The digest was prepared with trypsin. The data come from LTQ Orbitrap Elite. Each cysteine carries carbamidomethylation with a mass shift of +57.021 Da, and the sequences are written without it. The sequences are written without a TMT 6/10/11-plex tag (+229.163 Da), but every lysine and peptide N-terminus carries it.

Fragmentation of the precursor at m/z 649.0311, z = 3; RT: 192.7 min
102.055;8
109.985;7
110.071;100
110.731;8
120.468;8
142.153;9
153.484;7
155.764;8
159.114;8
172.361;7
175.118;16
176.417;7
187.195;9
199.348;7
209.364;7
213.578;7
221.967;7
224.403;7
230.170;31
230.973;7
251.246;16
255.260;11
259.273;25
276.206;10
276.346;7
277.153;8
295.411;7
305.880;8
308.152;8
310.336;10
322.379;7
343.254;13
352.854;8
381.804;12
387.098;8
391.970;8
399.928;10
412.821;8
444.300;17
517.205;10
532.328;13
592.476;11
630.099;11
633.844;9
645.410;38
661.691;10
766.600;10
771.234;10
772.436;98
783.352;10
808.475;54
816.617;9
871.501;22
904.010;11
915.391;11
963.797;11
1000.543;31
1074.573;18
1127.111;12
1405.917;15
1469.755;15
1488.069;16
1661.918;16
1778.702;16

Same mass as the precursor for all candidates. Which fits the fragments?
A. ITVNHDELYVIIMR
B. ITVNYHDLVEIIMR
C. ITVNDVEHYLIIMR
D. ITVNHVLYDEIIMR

Option C. Matched b and y ions stand at 4 for A, 4 for B, 10 for C and 4 for D.

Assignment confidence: 0.99
Annotation: 175.118 [y1] | 532.328 [y4] | 645.410 [y5] | 808.475 [y6] | 1074.573 [y8] | 343.254 [b1] | 444.300 [b2] | 772.436 [b5] | 871.501 [b6] | 1000.543 [b7] | 277.153 [internal-YL] | 102.055 [imm E] | 110.071 [imm H] | 230.170 [tag ion]